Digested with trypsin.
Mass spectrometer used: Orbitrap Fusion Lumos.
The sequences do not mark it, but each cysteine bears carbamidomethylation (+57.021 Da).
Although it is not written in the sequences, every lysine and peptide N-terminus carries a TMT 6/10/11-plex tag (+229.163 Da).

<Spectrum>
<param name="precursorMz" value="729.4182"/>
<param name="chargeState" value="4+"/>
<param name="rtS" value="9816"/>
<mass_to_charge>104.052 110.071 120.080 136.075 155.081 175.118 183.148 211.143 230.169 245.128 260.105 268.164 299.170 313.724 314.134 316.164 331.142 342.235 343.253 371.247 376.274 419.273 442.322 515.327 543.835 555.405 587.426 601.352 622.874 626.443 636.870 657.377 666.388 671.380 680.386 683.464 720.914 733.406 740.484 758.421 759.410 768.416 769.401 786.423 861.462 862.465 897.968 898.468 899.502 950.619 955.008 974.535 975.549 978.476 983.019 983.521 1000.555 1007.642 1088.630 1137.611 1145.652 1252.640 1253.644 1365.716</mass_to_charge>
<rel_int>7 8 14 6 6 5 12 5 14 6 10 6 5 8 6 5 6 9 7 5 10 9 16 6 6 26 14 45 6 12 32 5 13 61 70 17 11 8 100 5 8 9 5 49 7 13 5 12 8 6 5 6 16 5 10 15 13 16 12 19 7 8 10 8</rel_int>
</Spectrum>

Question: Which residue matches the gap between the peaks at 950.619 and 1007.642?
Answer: Difference 57.023, in line with glycine (G) (residue mass 57.021).

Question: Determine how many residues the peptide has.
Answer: 25 amino acid residues.

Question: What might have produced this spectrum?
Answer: LVLAGGPLGLMQAVLDHTIPYLHTR [99%]

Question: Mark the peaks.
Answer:
imm M 104.05
imm H 110.07
imm Y 136.08
int GP 155.08
y1 175.12
int PL-CO 183.15
int PL 211.14
cleaved tag 230.17
int MQ 260.11
int GPL 268.16
int QAV 299.17
int MQA 331.14
b1 343.25
b2 442.32
b3 555.41
b4 626.44
b5 683.46
b6 740.48
y13-H2O++ 759.41
y13++ 768.42
y6-NH3 769.40
y6 786.42
y15++ 897.97
y7 899.50
b8 950.62
y17++ 983.02
y8-NH3 983.52
y8 1000.56
b9 1007.64
y9 1137.61
y10 1252.64
y10 iso1 1253.64
y11 1365.72